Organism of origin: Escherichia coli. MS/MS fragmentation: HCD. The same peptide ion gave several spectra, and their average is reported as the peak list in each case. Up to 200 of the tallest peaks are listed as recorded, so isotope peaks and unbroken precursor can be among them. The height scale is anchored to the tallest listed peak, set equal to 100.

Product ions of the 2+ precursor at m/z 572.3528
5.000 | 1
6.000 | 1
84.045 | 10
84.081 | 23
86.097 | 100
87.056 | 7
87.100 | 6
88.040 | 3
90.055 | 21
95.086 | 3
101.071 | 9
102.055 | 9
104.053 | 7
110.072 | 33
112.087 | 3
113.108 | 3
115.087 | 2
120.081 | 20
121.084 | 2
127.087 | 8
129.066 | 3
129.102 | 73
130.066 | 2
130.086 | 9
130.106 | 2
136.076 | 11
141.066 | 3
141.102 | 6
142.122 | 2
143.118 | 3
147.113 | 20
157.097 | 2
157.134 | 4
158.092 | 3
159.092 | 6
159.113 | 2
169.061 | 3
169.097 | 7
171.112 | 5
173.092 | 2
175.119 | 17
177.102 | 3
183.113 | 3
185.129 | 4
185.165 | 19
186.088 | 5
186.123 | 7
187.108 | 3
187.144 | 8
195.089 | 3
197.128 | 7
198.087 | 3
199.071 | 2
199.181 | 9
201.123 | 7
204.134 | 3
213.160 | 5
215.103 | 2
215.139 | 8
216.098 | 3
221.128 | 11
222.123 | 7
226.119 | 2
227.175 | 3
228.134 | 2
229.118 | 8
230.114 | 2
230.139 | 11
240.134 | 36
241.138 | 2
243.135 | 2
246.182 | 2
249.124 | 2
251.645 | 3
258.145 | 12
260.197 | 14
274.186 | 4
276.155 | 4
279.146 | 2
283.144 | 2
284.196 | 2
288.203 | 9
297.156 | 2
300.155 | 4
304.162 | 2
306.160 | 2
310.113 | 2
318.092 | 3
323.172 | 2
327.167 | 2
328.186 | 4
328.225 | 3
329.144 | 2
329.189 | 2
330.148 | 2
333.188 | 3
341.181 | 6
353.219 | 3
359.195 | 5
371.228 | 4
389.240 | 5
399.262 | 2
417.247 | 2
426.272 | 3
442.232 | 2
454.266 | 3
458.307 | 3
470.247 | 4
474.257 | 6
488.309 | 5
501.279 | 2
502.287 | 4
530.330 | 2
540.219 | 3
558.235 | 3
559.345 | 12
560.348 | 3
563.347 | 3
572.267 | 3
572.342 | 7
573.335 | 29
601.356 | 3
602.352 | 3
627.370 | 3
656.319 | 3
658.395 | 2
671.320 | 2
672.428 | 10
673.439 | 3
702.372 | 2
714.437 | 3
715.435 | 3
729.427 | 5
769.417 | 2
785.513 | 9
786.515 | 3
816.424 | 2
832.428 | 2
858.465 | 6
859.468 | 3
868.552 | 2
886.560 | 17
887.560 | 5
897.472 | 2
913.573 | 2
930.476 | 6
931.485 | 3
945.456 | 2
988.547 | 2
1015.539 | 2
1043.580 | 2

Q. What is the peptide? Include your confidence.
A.
1. EKTLLAVEIK (confidence 0.99)

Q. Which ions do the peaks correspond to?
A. immonium L/I 86.10 | y1-H2O 129.10 | b2-H2O 240.13 | immonium K-NH3 84.08 | y1 147.11 | y8 886.56 | y2 260.20 | b2 258.15 | y5 559.35 | immonium E-H2O 84.05 | y6 672.43 | y1-NH3 130.09 | y7 785.51 | a1 102.06 | b3-H2O 341.18 | immonium L/I 13C 87.10 | y8 13C 887.56 | y4 488.31 | y3 389.24 | b3 359.20 | y3-H2O 371.23 | int(AVE) 300.16 | precursor-H2O^2 563.35 | y6 13C 673.44 | y5 13C 560.35 | b4-H2O 454.27 | y7 13C 786.52 | int(TLL) 328.23 | int(TLLA) 399.26 | y1-H2O 13C 130.11 | b2-H2O 13C 241.14 | y8-H2O 868.55 | int(LAV) 284.20

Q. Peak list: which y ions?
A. y1, y2, y3, y4, y5, y6, y7 and y8.

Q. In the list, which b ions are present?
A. b2 and b3.

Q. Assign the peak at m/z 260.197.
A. The signal at m/z 260.197 is annotated y2: the last 2 residues (IK), charge 1+.

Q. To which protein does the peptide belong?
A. Penicillin-binding protein activator LpoA (lpoA, P45464), residues 100 to 109.